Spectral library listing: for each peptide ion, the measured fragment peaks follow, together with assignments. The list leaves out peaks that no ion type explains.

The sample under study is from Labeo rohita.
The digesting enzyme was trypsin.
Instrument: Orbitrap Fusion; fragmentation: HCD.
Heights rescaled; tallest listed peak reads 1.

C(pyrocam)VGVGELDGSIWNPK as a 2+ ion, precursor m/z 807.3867
102.054(0.19) [Imm-E] 129.101(0.99) [y1-H2O] 130.085(0.33) [y1-NH3] 147.111(0.68) [y1] 244.164(1.00) [y2]
358.205(0.54) [y3] 371.172(0.98) [a4] 399.168(0.60) [b4] 456.188(0.49) [b5] 544.282(0.38) [y4]
585.224(0.26) [b6] 735.880(0.54) [y14++] 801.413(0.47) [y7] 916.443(0.85) [y8] 1029.522(0.65) [y9]
1215.578(0.74) [y11]
Estimated probability: 0.85

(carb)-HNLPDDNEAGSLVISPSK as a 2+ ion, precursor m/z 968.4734
110.070(0.16) [Imm-H] 129.101(0.10) [y1-H2O] 153.076(0.21) [a1] 181.070(0.38) [b1] 234.144(0.12) [y2]
278.086(0.32) [b2-NH3] 295.112(0.80) [b2] 331.195(0.39) [y3] 380.200(0.13) [a3] 391.168(0.32) [b3-NH3]
408.196(0.44) [b3] 418.226(0.47) [y4] 531.308(0.18) [y5] 630.377(0.10) [y6] 764.868(0.12) [y15++]
958.546(0.13) [y10] 959.953(0.13) [p-NH3++] 1087.595(0.08) [y11] 1201.623(0.13) [y12] 1316.665(0.08) [y13]
1528.733(1.00) [y15]
Estimated probability: 0.90

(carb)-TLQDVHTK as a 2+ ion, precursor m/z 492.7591
101.070(0.14) [Imm-Q] 110.070(0.29) [Imm-H] 129.101(0.38) [y1-H2O] 130.085(0.22) [y1-NH3] 145.060(0.31) [b1]
147.112(0.35) [y1] 237.133(0.09) [VH internal] 239.112(0.12) [HT internal] 240.133(0.27) [b2-H2O] 242.149(0.13) [LQ internal]
244.091(0.12) [QD internal] 248.159(0.28) [y2] 258.143(0.13) [b2] 320.171(0.13) [VHT-H2O internal] 338.181(0.16) [VHT internal]
352.160(0.12) [DVH internal] 355.184(0.18) [y6-H2O++] 355.677(0.23) [y6-NH3++] 367.207(0.21) [y3-H2O] 385.217(0.40) [y3]
420.730(0.18) [y7++] 453.208(0.10) [DVHT internal] 466.275(0.10) [y4-H2O] 480.219(0.07) [QDVH internal] 484.285(0.30) [y4]
599.311(0.77) [y5] 709.358(0.36) [y6-H2O] 710.346(0.65) [y6-NH3] 727.369(1.00) [y6] 840.452(0.30) [y7]
Estimated probability: 0.90

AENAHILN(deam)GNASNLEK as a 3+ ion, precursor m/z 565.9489
102.054(0.27) [Imm-E] 110.070(0.35) [Imm-H] 129.101(0.26) [y1-H2O] 130.085(0.11) [y1-NH3] 147.112(0.31) [y1]
173.091(1.00) [a2] 201.085(0.48) [b2] 209.102(0.10) [AH internal] 223.154(0.10) [HI-CO internal] 228.133(0.11) [NL internal]
251.149(0.15) [HI internal] 258.143(0.14) [y2-H2O] 276.153(0.16) [y2] 323.144(0.39) [NAH internal] 389.237(0.08) [y3]
436.227(0.20) [NAHI internal] 452.185(0.11) [ENAH internal] 495.227(0.16) [a5] 503.281(0.19) [y4] 523.223(0.44) [b5]
590.310(0.57) [y5] 608.310(0.11) [a6] 636.303(0.42) [b6] 647.318(0.10) [y12-NH3++] 655.830(0.13) [y12++]
656.335(0.13) [y12++ isotope] 661.346(0.37) [y6] 739.856(0.11) [y14-NH3++] 740.363(0.12) [y14-NH3++ isotope] 748.375(0.13) [y14++]
749.385(0.19) [b7] 775.374(0.17) [y7] 804.388(0.11) [y15-NH3++] 815.389(0.14) [y8-NH3] 832.404(0.32) [y8]
921.439(0.13) [b9] 930.411(0.15) [y9-NH3] 947.433(0.48) [y9] 1043.496(0.12) [y10-NH3] 1060.516(0.28) [y10]
1173.599(0.09) [y11]
Estimated probability: 0.98

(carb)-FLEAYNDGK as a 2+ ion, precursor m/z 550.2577
120.080(1.00) [Imm-F] 129.101(0.13) [y1-H2O] 130.084(0.05) [y1-NH3] 136.074(0.18) [Imm-Y] 147.112(0.11) [y1]
163.085(0.90) [a1] 186.122(0.38) [y2-H2O] 191.080(0.61) [b1] 204.133(0.24) [y2] 207.111(0.09) [AY-CO internal]
235.106(0.08) [AY internal] 243.132(0.09) [LE internal] 304.164(0.19) [b2] 319.159(0.15) [y3] 433.202(0.34) [b3]
596.264(0.39) [y5] 667.300(0.70) [b5] 778.328(0.21) [y7-H2O] 779.322(0.08) [y7-NH3] 796.340(0.81) [y7]
909.422(0.35) [y8]
Estimated probability: 0.90